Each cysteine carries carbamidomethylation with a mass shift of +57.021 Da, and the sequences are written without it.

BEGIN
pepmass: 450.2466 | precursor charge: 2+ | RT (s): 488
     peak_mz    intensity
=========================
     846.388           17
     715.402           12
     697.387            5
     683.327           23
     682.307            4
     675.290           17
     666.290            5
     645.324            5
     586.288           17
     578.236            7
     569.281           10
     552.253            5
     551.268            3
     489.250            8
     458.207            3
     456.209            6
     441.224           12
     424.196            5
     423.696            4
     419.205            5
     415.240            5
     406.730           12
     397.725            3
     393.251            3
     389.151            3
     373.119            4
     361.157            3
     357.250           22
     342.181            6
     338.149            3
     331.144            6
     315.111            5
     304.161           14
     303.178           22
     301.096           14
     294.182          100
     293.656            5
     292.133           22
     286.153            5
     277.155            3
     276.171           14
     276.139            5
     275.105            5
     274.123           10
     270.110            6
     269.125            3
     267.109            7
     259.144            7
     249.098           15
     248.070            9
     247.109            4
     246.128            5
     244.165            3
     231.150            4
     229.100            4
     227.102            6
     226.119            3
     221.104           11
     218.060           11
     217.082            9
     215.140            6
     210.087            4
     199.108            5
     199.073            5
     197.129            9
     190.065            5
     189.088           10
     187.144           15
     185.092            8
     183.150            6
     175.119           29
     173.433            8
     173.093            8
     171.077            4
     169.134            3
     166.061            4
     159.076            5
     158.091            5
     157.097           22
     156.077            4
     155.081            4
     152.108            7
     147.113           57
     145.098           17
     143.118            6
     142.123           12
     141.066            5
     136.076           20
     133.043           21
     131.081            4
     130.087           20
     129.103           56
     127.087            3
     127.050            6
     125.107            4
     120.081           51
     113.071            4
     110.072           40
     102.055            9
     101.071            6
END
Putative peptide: SPETQPIK (fairly high)
Formula: C39H66N10O14; Calculated mass: 898.4760 Da; Error: +2.9 ppm; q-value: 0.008; Observed mass: 898.479 Da
Fragment annotation: 101.071 = immonium Q, 102.055 = immonium E, 129.103 = y1-H2O, 130.087 = y1-NH3, 147.113 = y1, 157.097 = a2, 185.092 = b2, 357.250 = y3, 397.725 = y7-H2O 2+, 406.730 = y7 2+, 697.387 = y6-H2O, 715.402 = y6

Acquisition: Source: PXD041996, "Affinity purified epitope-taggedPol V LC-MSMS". The analysed material came from Arabidopsis thaliana. Anti-FLAG affinity purification of Pol V from T87 cells, anion exchange, filter-aided urea/IAA processing, trypsin digestion; C18 nanoLC 60 min gradient, Q Exactive data-dependent top 10 HCD. Recorded for this sample: strain: T87 cell line; material: cultured cells; genotype: stably expressing 3xFLAG-10xHis-NRPE1 and GFP; extract: anti-FLAG affinity purified Pol V complex; medium: JPL3 medium. Protein cleavage by trypsin. Recorded with HCD fragmentation (instrument: Q Exactive).